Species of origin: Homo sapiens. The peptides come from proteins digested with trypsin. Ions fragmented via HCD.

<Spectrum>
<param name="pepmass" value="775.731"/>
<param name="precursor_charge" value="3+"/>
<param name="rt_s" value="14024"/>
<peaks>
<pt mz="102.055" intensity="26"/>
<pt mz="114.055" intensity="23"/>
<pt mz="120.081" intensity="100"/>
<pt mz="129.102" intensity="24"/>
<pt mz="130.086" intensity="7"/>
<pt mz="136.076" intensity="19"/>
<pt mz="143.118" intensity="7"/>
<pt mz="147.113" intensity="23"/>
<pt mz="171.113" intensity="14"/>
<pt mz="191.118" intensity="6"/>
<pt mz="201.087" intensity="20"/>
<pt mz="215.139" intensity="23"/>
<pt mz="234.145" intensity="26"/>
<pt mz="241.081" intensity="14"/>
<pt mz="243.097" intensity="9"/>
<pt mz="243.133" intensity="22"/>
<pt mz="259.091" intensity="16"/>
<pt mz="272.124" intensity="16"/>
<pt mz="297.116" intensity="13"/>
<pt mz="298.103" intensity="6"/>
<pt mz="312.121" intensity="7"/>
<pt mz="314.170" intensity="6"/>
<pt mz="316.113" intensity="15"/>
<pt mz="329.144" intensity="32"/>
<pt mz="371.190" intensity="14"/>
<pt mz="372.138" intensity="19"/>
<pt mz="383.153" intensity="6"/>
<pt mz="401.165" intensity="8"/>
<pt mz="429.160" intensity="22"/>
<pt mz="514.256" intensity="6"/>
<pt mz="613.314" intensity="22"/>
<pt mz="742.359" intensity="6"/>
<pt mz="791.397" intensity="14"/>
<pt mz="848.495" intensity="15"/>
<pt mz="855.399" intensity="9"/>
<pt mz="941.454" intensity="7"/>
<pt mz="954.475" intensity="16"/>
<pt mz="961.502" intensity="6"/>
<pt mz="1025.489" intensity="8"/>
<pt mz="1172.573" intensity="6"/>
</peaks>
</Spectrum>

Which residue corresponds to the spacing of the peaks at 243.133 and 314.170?
The spacing of 71.037 matches alanine (A), whose residue mass is 71.037.

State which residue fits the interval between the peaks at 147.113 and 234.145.
A difference of 87.032 is observed; it matches serine (S), residue mass 87.032.

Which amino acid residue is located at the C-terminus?
Lysine (K)

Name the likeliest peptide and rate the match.
1) LEAEAVVNDVLFAVNNM[Oxidation]FVSK - 0.99

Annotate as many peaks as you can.
immonium E (102.055), immonium F (120.081), y1-H2O (129.102), y1-NH3 (130.086), int. AV-CO (143.118), y1 (147.113), int. AV (171.113), int. EA (201.087), a2 (215.139), y2 (234.145), b2 (243.133), int. AEA (272.124), b3 (314.170), int. VND (329.144), int. AEAV (371.190), int. EAEA (401.165), b5 (514.256), b6 (613.314), y7-CH4SO (791.397), y7 (855.399), b9 (941.454), y8 (954.475), y9-CH4SO (961.502), y10 (1172.573)

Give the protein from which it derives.
GSK3B-interacting protein (GSKIP, Q9P0R6), residues 35 to 55.